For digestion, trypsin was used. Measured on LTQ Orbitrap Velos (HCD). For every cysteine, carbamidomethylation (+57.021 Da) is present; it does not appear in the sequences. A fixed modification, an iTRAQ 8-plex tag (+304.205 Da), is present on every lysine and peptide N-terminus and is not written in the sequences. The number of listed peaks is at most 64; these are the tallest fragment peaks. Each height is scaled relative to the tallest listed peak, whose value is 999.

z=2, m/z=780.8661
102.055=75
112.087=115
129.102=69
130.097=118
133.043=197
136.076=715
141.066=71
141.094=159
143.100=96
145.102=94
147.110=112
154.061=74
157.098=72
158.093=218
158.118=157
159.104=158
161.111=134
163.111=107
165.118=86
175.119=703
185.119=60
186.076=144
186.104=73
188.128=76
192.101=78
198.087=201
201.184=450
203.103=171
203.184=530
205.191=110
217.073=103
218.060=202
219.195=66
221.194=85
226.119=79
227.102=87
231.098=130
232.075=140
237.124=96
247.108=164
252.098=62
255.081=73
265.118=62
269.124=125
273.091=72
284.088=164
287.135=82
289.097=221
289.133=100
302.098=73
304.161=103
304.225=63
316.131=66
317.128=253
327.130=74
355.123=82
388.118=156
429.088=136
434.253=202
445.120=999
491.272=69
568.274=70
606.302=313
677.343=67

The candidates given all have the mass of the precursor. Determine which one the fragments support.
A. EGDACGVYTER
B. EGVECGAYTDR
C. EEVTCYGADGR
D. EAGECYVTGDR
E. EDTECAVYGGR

Option A. Looking at matched b and y ions, we get 7 for A, 3 for B, 2 for C, 2 for D and 2 for E.

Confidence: 99%
Explained peaks: Imm-E 102.055, Imm-R-NH3 112.087, Imm-C(cam) 133.043, Imm-Y 136.076, y1-NH3 158.093, y1 175.119, y2-NH3 287.135, int ACG 289.097, y2 304.161, int CGV 317.128, b1 434.253, b2 491.272, y4 568.274, b3 606.302, b4 677.343